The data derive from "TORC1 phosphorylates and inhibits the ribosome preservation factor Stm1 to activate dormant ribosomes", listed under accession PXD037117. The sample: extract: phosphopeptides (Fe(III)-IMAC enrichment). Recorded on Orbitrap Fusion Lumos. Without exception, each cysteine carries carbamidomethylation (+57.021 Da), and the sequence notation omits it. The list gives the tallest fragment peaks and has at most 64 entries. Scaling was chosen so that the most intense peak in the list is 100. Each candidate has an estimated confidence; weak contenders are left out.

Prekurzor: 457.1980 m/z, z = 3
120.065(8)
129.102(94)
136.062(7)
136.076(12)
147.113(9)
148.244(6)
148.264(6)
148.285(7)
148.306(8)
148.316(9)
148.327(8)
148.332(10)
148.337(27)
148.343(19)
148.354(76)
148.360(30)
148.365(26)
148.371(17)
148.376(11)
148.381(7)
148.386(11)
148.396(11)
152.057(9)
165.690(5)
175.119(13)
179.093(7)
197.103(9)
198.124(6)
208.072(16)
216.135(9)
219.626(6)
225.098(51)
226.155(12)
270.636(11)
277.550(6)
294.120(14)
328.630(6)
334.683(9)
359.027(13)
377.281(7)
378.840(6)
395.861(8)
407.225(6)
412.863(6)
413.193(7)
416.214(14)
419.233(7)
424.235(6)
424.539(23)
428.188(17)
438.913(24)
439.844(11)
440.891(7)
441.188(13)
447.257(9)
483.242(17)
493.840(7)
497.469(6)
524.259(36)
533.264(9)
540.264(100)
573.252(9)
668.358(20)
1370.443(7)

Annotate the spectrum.
y1 +R 175.119; y4 +GHN 483.242; y5 +G 540.264; y5(2+) 270.636; y6 +K 668.358; y6(2+) 334.683; y7(2+) +Y 416.214; y9(2+) +S(ph)F 573.252; y10(3+) +H 428.188; b2 +SH 225.098; y9-H3PO4(2+) 524.259; b3-H3PO4 294.120; b4-H3PO4 441.188; a2 197.103; precursor-H3PO4(3+) 424.539; immonium Y 136.076

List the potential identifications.
SHS(ph)FYKGGHNR [almost certain]